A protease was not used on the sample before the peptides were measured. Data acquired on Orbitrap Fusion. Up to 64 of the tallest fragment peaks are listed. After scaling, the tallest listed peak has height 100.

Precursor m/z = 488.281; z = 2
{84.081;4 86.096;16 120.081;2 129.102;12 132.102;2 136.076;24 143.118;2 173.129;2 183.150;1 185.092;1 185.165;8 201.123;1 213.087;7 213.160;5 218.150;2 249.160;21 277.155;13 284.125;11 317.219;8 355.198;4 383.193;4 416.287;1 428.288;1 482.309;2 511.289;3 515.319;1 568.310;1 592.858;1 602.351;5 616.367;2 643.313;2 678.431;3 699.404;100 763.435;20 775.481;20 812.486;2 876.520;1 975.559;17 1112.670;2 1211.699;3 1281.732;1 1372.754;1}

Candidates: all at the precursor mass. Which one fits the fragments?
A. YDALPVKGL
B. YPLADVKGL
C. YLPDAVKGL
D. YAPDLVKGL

Candidate C. Ion matches (b and y): 4 for A, 5 for B, 7 for C and 4 for D.

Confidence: 0.99
Interpreted peaks: [(84.081, "K-17 immonium"), (86.096, "L/I immonium"), (132.102, "y1"), (136.076, "Y immonium"), (185.092, "int(PD-28)"), (213.087, "int(PD)"), (249.160, "a2"), (277.155, "b2"), (284.125, "int(PDA)"), (317.219, "y3"), (383.193, "int(PDAV)"), (416.287, "y4"), (511.289, "int(PDAVK)"), (568.310, "int(PDAVKG)"), (602.351, "y6"), (699.404, "y7"), (812.486, "y8")]